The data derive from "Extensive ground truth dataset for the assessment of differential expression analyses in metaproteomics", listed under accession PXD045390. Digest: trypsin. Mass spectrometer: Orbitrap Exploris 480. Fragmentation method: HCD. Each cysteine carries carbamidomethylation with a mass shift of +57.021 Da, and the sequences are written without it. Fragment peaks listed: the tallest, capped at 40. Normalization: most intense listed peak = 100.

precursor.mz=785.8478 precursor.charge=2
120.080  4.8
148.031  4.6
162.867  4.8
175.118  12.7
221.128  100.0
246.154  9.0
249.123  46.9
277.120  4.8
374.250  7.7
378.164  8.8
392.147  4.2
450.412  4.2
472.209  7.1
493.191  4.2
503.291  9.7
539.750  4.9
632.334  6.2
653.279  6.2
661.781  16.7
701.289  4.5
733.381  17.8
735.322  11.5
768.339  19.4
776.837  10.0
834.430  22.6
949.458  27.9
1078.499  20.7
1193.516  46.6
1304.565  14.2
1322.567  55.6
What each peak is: y1+ +R at 175.12, y2+ +A at 246.15, y3+ +K at 374.25, y4+ +E at 503.29, y5+ +E at 632.33, y6+ +T at 733.38, y7+ +T at 834.43, y8+ +D at 949.46, y9+ +E at 1078.50, y9++ at 539.75, y10+ +D at 1193.52, y11+ +E at 1322.57, y11++ at 661.78, y12++ +F at 735.32, b2+ +TF at 249.12, b3+ +E at 378.16, b4+ +D at 493.19, y11-H2O+ at 1304.57, y11-NH3++ at 653.28, a2+ at 221.13, p-H2O++ at 776.84, int(FED) at 392.15, imm F at 120.08
Likeliest peptide: TFEDEDTTEEKAR [high, 99%]
Molecular formula: C64H99N17O29; Monoisotopic mass: 1569.6795 Da; Share of listed intensity explained: 90%; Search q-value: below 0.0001; Observed mass: 1569.681 Da; Order not fixed by the main ion series: none